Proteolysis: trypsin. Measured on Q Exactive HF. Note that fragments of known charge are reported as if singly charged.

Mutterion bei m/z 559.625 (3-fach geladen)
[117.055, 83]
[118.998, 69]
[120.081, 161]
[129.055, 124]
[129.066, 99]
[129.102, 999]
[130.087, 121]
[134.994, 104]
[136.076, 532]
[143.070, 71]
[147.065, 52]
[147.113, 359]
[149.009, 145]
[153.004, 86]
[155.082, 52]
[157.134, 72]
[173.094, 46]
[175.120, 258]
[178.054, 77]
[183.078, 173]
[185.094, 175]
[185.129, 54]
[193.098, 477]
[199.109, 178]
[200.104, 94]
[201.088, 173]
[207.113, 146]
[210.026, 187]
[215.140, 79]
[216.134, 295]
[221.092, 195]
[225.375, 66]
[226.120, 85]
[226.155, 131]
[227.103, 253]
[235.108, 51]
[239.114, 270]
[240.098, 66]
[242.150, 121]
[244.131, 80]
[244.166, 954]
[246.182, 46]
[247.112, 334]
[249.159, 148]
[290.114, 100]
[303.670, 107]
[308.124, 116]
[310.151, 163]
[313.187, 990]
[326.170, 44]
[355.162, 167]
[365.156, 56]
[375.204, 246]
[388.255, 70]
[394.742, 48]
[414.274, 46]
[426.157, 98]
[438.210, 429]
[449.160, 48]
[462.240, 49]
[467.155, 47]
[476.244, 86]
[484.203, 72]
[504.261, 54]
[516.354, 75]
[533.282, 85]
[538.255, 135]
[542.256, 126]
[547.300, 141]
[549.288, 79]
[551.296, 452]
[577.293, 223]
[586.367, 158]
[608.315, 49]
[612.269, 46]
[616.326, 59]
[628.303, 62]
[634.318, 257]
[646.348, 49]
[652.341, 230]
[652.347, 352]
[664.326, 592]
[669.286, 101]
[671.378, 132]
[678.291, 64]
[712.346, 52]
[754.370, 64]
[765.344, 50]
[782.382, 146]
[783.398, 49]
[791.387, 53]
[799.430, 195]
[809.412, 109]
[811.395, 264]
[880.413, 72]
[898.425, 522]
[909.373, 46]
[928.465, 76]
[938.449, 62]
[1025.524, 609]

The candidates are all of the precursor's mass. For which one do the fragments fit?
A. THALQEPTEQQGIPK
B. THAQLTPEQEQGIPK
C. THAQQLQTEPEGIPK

B
Number of matched b and y ions: 7 for A, 13 for B and 6 for C.

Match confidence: 0.99
Peaks accounted for: 129.102 (y1-H2O); 313.187 (int. AQL); 244.166 (y2); 1025.524 (y9); 551.296 (b5); 438.210 (b4); 147.113 (y1); 239.114 (b2); 375.204 (b7^2+); 652.341 (b6); 799.430 (y7); 355.162 (int. PEQ); 310.151 (b3); 671.378 (y6); 226.155 (y2-H2O); 130.087 (y1-NH3); 669.286 (int. PEQEQG); 533.282 (b5-H2O); 928.465 (y8); 484.203 (int. PEQE); 504.261 (y9-H2O^2+); 414.274 (y4)